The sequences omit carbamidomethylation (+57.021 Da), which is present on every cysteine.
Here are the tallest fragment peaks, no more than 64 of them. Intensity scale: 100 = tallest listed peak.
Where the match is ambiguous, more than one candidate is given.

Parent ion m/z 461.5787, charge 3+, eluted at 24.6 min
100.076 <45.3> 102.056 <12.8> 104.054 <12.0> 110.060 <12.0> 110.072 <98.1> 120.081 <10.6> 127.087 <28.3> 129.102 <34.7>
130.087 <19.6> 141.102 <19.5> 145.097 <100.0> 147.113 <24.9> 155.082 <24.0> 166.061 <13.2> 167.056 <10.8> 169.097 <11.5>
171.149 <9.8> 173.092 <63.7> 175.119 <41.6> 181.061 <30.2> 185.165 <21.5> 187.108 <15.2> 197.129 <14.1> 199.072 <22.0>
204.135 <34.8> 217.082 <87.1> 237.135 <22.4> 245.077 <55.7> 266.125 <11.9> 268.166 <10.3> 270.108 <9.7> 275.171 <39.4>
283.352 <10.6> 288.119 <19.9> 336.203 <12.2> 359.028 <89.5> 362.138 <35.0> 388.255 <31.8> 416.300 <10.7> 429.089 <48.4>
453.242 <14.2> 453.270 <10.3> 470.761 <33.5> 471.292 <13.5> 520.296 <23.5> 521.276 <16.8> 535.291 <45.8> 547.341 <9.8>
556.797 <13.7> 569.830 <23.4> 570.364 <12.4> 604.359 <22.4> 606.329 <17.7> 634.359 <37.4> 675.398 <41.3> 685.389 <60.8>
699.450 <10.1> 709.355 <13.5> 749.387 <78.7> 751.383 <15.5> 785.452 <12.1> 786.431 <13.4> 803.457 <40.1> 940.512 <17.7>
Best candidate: DEVVHQAGMLKR
ID confidence: secure, 99%
Other contenders: none
Mods: none; Formula: C58H99N19O18S; Monoisotopic mass: 1381.7136 Da; Mass error: +0.5 ppm; Bonds covered: 9 of 11; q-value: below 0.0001; Protein: Arp2/3 complex 34 kDa subunit (arpc2, A0A8C4FDQ0); Residues: 107-118
Peak assignments:
100.076 <45.3>[?] 102.056 <12.8>[imm. E] 104.054 <12.0>[imm. M] 110.060 <12.0>[?] 110.072 <98.1>[imm. H] 120.081 <10.6>[?] 127.087 <28.3>[?] 129.102 <34.7>[?]
130.087 <19.6>[?] 141.102 <19.5>[?] 145.097 <100.0>[?] 147.113 <24.9>[?] 155.082 <24.0>[?] 166.061 <13.2>[?] 167.056 <10.8>[?] 169.097 <11.5>[?]
171.149 <9.8>[?] 173.092 <63.7>[?] 175.119 <41.6>[y1] 181.061 <30.2>[?] 185.165 <21.5>[?] 187.108 <15.2>[?] 197.129 <14.1>[?] 199.072 <22.0>[?]
204.135 <34.8>[?] 217.082 <87.1>[a2] 237.135 <22.4>[?] 245.077 <55.7>[b2] 266.125 <11.9>[?] 268.166 <10.3>[?] 270.108 <9.7>[?] 275.171 <39.4>[?]
283.352 <10.6>[?] 288.119 <19.9>[?] 336.203 <12.2>[internal VVH] 359.028 <89.5>[?] 362.138 <35.0>[?] 388.255 <31.8>[?] 416.300 <10.7>[y3] 429.089 <48.4>[?]
453.242 <14.2>[?] 453.270 <10.3>[?] 470.761 <33.5>[y8++] 471.292 <13.5>[?] 520.296 <23.5>[y9++] 521.276 <16.8>[?] 535.291 <45.8>[?] 547.341 <9.8>[y4]
556.797 <13.7>[?] 569.830 <23.4>[y10++] 570.364 <12.4>[?] 604.359 <22.4>[y5] 606.329 <17.7>[?] 634.359 <37.4>[?] 675.398 <41.3>[y6] 685.389 <60.8>[?]
699.450 <10.1>[?] 709.355 <13.5>[?] 749.387 <78.7>[?] 751.383 <15.5>[?] 785.452 <12.1>[?] 786.431 <13.4>[y7-NH3] 803.457 <40.1>[y7] 940.512 <17.7>[y8]
Probable co-eluting peptide: ATDVM[Oxidation]IAGK (2+), giving y1 147.11, b2 173.09, y2 204.14, y3 275.17, b3 288.12, y4 388.26, y5 535.29, y6 634.36, y7 749.39

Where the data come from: The sample was sourced from Dicentrarchus labrax. Sample conditions: material: liver; time: 85 days of feeding. Enzymatic digestion was performed using trypsin. Spectra were acquired on Q Exactive.